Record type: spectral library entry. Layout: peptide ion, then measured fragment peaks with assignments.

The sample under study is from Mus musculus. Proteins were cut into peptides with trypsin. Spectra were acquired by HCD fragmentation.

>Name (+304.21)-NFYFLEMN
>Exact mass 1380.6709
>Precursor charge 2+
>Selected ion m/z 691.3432
mz	Rel. Int. %	label
120.081	44	Imm-F
124.288	1
136.071	1
136.076	24	Imm-Y
167.082	3
185.092	2
199.071	2
215.085	2
215.139	3	int(LE-CO)
216.098	1
233.095	5	int(EM-CO)
233.165	8	int(FL-CO)
243.080	2	int(EM-H2O)
243.134	13	int(LE)
247.075	5	y2-NH3+
261.090	2	int(EM)
261.160	5	int(FL)
264.101	18	y2+
305.214	2	tag ion
351.201	2
358.108	1
365.198	6
375.134	2	y3-H2O+
390.203	3	int(FLE)
419.257	12	b1+
438.733	2
451.320	2
538.331	5	a2+
566.326	34	b2+
701.394	10	a3+
728.387	2
729.389	81	b3+
774.539	2
848.462	13	a4+
859.433	1	b4-NH3+
876.457	100	b4+
961.547	4	a5+
989.541	28	b5+
1090.589	4	a6+
1118.584	31	b6+
$$$$
Confidence in the match: 99%

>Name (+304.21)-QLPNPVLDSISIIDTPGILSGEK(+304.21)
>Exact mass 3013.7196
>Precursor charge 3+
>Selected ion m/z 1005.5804
mz	Rel. Int. %	label
122.741	4
155.081	11	int(PG)
169.133	18	int(PV-CO)
173.128	7	int(SI-CO)
197.128	5	int(PV)
201.123	6	int(SI)
212.103	7	int(PN)
217.082	5	int(DT)
268.165	9	int(PGI)
270.145	4
298.140	7	int(LDS-H2O)
305.214	4	tag ion
316.150	4	int(LDS)
330.166	4	int(IDT)
379.230	8
381.250	4	int(PGIL)
385.172	5
425.239	12	int(PVLD)
427.757	17
433.273	17	b1+
451.320	23	y1+
454.780	6
463.294	18
477.291	38
494.261	5
498.256	4
512.271	4	int(PVLDS)
533.833	19
546.357	51	b2+
552.833	16	y8++
580.362	6	y2+
591.345	5
625.857	8
634.862	10
636.335	5	int(PNPVLD)
637.384	28	y3+
682.399	9
694.379	4
724.416	50	y4+
756.448	4
757.453	100	b4+
837.500	41	y5+
925.575	4	a6+
950.585	6	y6+
953.574	40	b6+
1007.606	9	y7+
1066.657	17	b7+
1086.647	4	y8-H2O+
1104.658	76	y8+
1181.685	12	b8+
1205.706	18	y9+
1250.707	11	b9-H2O+
1268.718	8	b9+
1302.726	6	y10-H2O+
1320.735	25	y10+
1363.791	4	b10-H2O+
1381.802	8	b10+
1415.804	4	y11-H2O+
1433.819	17	y11+
1450.826	8	b11-H2O+
1468.835	7	b11+
1563.910	6	b12-H2O+
1633.939	8	y13+
1810.027	4	b14+
$$$$
Confidence in the match: 99%

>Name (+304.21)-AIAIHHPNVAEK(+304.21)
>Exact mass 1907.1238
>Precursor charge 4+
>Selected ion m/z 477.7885
mz	Rel. Int. %	label
167.082	4
173.092	10	int(AE-CO)
184.108	5	int(PN-CO)
194.647	4
201.087	8	int(AE)
212.103	24	int(PN)
226.164	6	y1++
230.170	7
235.119	4	int(HP)
247.130	3	int(HH-CO)
258.099	6
266.150	4
275.125	15	int(HH)
281.680	20	y2-H2O++
283.177	7
305.214	14	tag ion
311.172	10	int(PNV)
331.151	5
335.675	3
348.257	3	a1+
349.162	6	int(HPN)
363.228	3
371.888	9
376.252	34	b1+
377.564	25
382.208	3	int(PNVA)
386.895	73	b8+++
388.209	4	int(IHH)
388.288	5
404.911	17
405.762	19	b5++
410.587	25
419.918	12	b9+++
450.318	3
451.320	98	y1+
460.294	12
474.292	56	b6++
481.287	3	y6++
486.221	5	int(HHPN)
489.336	30	b2+
522.818	4	b7++
540.811	3	y7-H2O++
560.373	43	b3+
562.352	26	y2-H2O+
565.842	11
579.367	3
579.839	100	b8++
580.369	89
599.305	3
615.376	30
618.344	3	y8++
629.373	43	b9++
633.390	5	y3-H2O+
651.400	53	y3+
661.382	3
664.892	20	b10++
670.341	3
673.458	36	b4+
710.405	3	y10++
750.469	6	y4+
782.522	8	a5+
810.516	54	b5+
947.575	11	b6+
961.565	10	y6+
$$$$
Confidence in the match: 99%

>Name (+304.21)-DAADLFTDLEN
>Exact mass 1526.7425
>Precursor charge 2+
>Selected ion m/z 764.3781
mz	Rel. Int. %	label
110.071	14
119.268	7
119.271	8
119.275	12
119.278	10
119.281	11
119.288	16
119.291	9
119.295	24
119.298	16
119.301	37
119.304	21
119.307	90
119.311	100
119.315	23
119.318	40
119.321	22
119.324	27
119.328	13
119.331	16
119.335	11
119.338	9
119.341	8
119.344	11
119.347	7
120.081	71	Imm-F
136.076	15
159.091	7
169.097	9
175.119	31
201.123	9
230.171	8
244.093	17	y2-H2O+
305.215	7	tag ion
316.165	8
390.303	15
418.298	42
420.241	8	b1+
451.320	31
469.251	10
481.245	7
548.373	12
560.278	8
562.316	7	b3+
568.286	7
630.377	14
677.341	53	b4+
693.441	10
731.410	13
790.425	70	b5+
831.519	7
898.439	30
937.492	17	b6+
949.444	13
975.565	7
1048.511	11
1110.521	41
1153.564	28	b8+
1266.656	12	b9+
1366.670	32
1367.673	67
1370.684	15
1372.700	7
1395.705	7	b10+
$$$$
Confidence in the match: 99%